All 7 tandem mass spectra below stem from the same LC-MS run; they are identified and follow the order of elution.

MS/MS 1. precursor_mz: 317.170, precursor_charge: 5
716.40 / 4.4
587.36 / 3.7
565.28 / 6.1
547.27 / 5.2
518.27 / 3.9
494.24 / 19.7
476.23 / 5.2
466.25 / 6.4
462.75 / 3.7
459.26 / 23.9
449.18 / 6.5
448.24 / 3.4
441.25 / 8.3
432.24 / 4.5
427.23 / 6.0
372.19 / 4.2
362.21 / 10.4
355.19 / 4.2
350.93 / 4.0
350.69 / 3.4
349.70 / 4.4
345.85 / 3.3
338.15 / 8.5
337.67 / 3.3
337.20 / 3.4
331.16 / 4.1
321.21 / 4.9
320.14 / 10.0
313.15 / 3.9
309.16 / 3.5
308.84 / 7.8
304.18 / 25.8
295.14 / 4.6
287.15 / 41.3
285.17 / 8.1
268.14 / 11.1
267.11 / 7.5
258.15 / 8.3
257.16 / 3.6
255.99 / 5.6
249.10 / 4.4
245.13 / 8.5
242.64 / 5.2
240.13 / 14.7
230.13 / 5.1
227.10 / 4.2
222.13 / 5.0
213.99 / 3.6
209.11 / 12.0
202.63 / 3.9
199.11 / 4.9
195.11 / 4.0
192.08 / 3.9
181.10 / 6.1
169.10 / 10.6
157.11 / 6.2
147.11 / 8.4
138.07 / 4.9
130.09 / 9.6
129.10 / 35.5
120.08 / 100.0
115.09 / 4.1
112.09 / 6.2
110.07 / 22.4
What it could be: {"FRQPEAHEKPSQK": "99%"}
Modified residues: none
Backbone bonds with an ion: 9 of 12
From protein: Coiled-coil domain-containing protein 180 (CCDC180, Q9P1Z9)
Protein's organism: Homo sapiens
What each peak is:
110.07,imm H
112.09,imm R-17
120.08,imm F
129.10,y1-18
130.09,y1-17
147.11,y1
199.11,internal PE-28
227.10,internal PE
230.13,y4(2+)
249.10,internal HE-18
257.16,y2-18
258.15,y2-17
267.11,internal HE
287.15,b2-17
295.14,internal PSQ-18
304.18,b2
308.84,y8(3+)
313.15,internal PSQ
349.70,y6-18(2+)
362.21,y3
427.23,y7(2+)
432.24,b3
441.25,y4-18
459.26,y4
462.75,y8(2+)
466.25,internal AHEK
518.27,y9-18(2+)
587.36,y5
716.40,y6

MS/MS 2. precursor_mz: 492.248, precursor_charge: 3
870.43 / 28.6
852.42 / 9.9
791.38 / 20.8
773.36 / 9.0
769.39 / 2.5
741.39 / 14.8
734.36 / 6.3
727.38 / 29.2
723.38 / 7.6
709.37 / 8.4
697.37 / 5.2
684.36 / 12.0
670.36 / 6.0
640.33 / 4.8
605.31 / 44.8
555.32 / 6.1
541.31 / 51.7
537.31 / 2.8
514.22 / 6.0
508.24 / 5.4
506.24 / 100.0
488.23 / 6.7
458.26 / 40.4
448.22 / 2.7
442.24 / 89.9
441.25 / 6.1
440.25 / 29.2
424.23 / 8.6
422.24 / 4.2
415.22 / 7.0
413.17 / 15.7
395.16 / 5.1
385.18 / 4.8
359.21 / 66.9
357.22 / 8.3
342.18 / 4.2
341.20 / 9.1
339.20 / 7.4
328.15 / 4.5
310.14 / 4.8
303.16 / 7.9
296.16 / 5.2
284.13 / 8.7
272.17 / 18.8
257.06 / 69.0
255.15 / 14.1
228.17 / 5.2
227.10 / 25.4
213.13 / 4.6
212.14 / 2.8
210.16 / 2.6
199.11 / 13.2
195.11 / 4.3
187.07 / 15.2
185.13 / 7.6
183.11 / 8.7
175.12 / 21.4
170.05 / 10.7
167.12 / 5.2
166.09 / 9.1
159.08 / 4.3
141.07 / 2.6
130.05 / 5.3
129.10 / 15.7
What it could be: {"KVETPEGEVM(ox)SPR": "99%"}
Modified residues: oxidation on M10
Backbone bonds with an ion: 11 of 12
From protein: Coiled-coil domain-containing protein 180 (CCDC180, Q9P1Z9)
Protein's organism: Homo sapiens
What each peak is:
159.08,internal EG-28
175.12,y1
187.07,internal EG
199.11,internal TP
210.16,b2-18
227.10,internal PE
228.17,b2
255.15,y2-17
272.17,y2
284.13,internal PEG
303.16,y5(2+)
310.14,internal ETP-18
328.15,internal ETP
339.20,b3-18
341.20,y3-18
342.18,y3-17
357.22,b3
359.21,y3
413.17,internal PEGE
440.25,b4-18
442.24,y4-64
458.26,b4
488.23,y4-18
506.24,y4
537.31,b5-18
541.31,y5-64
555.32,b5
605.31,y5
670.36,y6-64
684.36,b6
723.38,b7-18
727.38,y7-64
734.36,y6
741.39,b7
773.36,y7-18
791.38,y7
852.42,b8-18
870.43,b8

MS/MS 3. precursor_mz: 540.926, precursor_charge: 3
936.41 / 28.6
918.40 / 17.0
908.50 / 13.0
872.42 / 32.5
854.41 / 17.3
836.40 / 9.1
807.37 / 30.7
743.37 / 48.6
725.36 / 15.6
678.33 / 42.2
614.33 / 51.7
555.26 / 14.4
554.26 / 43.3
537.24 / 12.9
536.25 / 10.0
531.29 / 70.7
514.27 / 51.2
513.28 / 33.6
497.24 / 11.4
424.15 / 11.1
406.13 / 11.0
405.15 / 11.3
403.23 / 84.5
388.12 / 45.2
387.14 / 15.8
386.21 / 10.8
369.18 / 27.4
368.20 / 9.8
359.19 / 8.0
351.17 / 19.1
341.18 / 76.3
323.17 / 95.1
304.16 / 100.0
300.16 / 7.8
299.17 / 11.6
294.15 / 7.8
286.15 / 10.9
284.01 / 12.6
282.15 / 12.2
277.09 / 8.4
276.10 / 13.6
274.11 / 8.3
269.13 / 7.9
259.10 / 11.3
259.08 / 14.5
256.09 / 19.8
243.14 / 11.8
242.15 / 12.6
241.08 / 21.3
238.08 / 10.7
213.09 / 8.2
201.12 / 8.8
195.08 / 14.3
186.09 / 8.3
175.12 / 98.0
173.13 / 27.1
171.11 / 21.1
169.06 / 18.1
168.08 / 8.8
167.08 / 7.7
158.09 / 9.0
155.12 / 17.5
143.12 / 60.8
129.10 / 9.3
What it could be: {"EGSIQGLEEM(ox)QVER": "99%"}
Modified residues: oxidation on M10
Backbone bonds with an ion: 8 of 13
From protein: Coiled-coil domain-containing protein 180 (CCDC180, Q9P1Z9)
Protein's organism: Homo sapiens
What each peak is:
143.12,internal GL-28
158.09,y1-17
169.06,b2-18
171.11,internal GL
173.13,internal SI-28
175.12,y1
186.09,internal QG
201.12,internal SI
241.08,internal EE-18
242.15,internal IQ
243.14,internal LE
256.09,b3-18
259.08,internal EM(ox)-18
259.10,internal EE
274.11,b3
276.10,internal M(ox)Q
277.09,internal EM(ox)
282.15,internal GLE-18
286.15,y2-18
299.17,internal IQG
300.16,internal GLE
304.16,y2
369.18,b4-18
386.21,y3-17
387.14,internal EM(ox)Q-18
388.12,internal EEM(ox)-18
403.23,y3
405.15,internal EM(ox)Q
406.13,internal EEM(ox)
497.24,b5-18
513.28,y4-18
514.27,y4-17
531.29,y4
554.26,b6-18
614.33,y5-64
678.33,y5
743.37,y6-64
807.37,y6
872.42,y7-64
918.40,y7-18
936.41,y7

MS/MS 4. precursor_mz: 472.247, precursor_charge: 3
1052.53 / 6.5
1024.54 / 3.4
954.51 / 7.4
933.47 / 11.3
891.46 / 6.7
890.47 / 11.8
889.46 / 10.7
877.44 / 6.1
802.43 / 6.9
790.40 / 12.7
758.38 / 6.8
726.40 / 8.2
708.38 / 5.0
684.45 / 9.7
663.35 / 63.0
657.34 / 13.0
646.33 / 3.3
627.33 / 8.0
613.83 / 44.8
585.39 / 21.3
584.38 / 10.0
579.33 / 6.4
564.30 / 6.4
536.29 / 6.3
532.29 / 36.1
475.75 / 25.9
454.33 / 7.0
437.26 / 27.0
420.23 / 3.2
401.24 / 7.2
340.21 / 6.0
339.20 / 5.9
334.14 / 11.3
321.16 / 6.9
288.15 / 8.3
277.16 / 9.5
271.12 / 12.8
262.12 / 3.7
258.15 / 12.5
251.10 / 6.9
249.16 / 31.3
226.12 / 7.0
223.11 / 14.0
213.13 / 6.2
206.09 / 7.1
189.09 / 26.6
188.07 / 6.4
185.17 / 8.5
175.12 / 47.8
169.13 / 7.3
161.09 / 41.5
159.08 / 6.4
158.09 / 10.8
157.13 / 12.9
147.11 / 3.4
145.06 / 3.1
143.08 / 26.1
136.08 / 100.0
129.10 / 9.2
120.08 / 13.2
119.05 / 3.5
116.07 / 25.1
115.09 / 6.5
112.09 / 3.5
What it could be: {"TSYLMRPEVYR": "99%"}
Modified residues: none
Backbone bonds with an ion: 7 of 10
From protein: Coiled-coil domain-containing protein 180 (CCDC180, Q9P1Z9)
Protein's organism: Homo sapiens
What each peak is:
112.09,imm R-17
136.08,imm Y
158.09,y1-17
161.09,a2
175.12,y1
189.09,b2
223.11,internal SY-28
249.16,internal YL-28
251.10,internal SY
277.16,internal YL
288.15,internal MR
321.16,y2-17
334.14,b3-18
401.24,internal LMR
420.23,y3-17
437.26,y3
475.75,y7(2+)
532.29,y8(2+)
564.30,internal YLMR
613.83,y9(2+)
646.33,y5-17
657.34,y10(2+)
663.35,y5
802.43,y6-17
933.47,y7-17

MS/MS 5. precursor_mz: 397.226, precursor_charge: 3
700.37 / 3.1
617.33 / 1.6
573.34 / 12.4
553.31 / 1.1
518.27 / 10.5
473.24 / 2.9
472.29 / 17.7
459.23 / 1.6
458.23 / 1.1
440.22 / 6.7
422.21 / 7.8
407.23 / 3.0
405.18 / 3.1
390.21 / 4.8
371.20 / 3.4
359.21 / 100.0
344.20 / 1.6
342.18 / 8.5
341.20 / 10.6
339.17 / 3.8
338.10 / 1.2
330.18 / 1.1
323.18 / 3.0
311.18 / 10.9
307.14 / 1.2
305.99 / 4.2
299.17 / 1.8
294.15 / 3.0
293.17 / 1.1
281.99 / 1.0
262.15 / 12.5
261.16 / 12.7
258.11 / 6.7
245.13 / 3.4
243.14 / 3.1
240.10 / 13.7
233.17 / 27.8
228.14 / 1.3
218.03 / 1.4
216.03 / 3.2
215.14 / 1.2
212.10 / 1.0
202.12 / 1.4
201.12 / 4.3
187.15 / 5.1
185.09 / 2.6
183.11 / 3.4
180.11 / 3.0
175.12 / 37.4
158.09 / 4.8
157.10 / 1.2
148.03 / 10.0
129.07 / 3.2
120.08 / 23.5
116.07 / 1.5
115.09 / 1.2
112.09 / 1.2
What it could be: {"FIEQVTIPSR": "99%"}
Modified residues: none
Backbone bonds with an ion: 8 of 9
From protein: Coiled-coil domain-containing protein 180 (CCDC180, Q9P1Z9)
Protein's organism: Homo sapiens
What each peak is:
112.09,imm R-17
120.08,imm F
157.10,internal PS-28
158.09,y1-17
175.12,y1
180.11,y3(2+)
183.11,internal VT-18
185.09,internal PS
187.15,internal TI-28
201.12,internal VT
215.14,internal TI
228.14,y4-17(2+)
233.17,a2
240.10,internal EQ-18
243.14,internal IE
245.13,y2-17
258.11,internal EQ
261.16,b2
262.15,y2
341.20,y3-18
342.18,y3-17
359.21,y3
371.20,internal IEQ
390.21,b3
458.23,internal EQVT
472.29,y4
518.27,b4
573.34,y5
617.33,b5
700.37,b6-18

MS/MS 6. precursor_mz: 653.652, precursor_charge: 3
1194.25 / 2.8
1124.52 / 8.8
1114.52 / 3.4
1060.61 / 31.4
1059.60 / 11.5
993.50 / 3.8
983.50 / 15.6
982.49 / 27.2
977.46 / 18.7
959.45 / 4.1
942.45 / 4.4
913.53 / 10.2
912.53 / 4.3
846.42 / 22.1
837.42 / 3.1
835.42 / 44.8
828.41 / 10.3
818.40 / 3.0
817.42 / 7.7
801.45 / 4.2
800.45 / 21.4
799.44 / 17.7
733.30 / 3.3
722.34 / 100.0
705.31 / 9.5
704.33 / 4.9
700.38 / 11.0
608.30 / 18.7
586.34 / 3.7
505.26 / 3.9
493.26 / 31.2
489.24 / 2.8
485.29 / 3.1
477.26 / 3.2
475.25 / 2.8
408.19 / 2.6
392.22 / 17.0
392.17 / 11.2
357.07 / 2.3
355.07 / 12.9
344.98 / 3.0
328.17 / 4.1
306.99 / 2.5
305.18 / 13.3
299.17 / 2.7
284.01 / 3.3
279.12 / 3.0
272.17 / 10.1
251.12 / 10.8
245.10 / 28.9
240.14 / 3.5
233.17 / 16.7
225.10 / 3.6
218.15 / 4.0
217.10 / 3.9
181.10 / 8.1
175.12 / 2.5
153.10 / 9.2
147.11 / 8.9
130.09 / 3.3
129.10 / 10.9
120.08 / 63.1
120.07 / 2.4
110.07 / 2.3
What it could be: {"KSHSTFSAMFINDTSSAK": "99%"}
Modified residues: none
Backbone bonds with an ion: 10 of 17
From protein: Coiled-coil domain-containing protein 180 (CCDC180, Q9P1Z9)
Protein's organism: Homo sapiens
What each peak is:
110.07,imm H
120.08,imm F
129.10,y1-18
130.09,y1-17
147.11,y1
218.15,y2
225.10,internal SH
251.12,internal MF-28
279.12,internal MF
305.18,y3
392.22,y4
475.25,y5-18
493.26,y5
608.30,y6
704.33,y7-18
705.31,y7-17
722.34,y7
817.42,y8-18
818.40,y8-17
828.41,b8-18
835.42,y8
846.42,b8
959.45,b9-18
977.46,b9
982.49,y9
1124.52,b10

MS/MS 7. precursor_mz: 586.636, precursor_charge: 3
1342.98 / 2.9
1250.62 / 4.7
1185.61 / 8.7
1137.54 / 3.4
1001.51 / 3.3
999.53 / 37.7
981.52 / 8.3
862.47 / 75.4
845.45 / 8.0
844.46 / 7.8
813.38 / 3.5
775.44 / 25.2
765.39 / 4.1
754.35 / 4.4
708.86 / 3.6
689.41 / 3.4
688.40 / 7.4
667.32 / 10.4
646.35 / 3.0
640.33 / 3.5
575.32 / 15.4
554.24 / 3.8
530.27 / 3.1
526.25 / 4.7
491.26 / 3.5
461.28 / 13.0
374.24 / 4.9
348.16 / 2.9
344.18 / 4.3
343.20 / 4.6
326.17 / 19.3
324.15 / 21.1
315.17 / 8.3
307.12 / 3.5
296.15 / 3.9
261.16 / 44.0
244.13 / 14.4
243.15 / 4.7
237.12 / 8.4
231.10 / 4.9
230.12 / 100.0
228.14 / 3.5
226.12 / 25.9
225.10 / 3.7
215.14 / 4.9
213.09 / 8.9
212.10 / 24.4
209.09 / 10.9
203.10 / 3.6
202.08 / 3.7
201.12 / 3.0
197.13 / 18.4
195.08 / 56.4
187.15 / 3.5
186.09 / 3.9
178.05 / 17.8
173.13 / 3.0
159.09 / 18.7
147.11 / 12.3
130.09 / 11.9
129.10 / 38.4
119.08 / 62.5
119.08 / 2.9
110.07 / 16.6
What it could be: {"TQLTEWHSSLNSLNK": "99%"}
Modified residues: none
Backbone bonds with an ion: 12 of 14
From protein: Coiled-coil domain-containing protein 180 (CCDC180, Q9P1Z9)
Protein's organism: Homo sapiens
What each peak is:
110.07,imm H
129.10,y1-18
130.09,y1-17
147.11,y1
159.09,imm W
173.13,internal SL-28
187.15,internal LT-28
197.13,internal LT-18
201.12,internal SL
202.08,internal NS
203.10,internal TE-28
212.10,b2-18
213.09,b2-17
215.14,internal LT
225.10,internal HS
228.14,internal LN
230.12,b2
231.10,internal TE
243.15,y2-18
244.13,y2-17
261.16,y2
296.15,internal WH-28
315.17,internal SLN
324.15,internal WH
326.17,b3-17
343.20,b3
344.18,internal LTE
374.24,y3
461.28,y4
491.26,y9-18(2+)
530.27,internal LTEW
554.24,internal TEWH
575.32,y5
688.40,y6
775.44,y7
844.46,y8-18
845.45,y8-17
862.47,y8
981.52,y9-18
999.53,y9
1185.61,y10

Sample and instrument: Sample species: Homo sapiens. The proteins underwent trypsin digestion. Ions fragmented via HCD.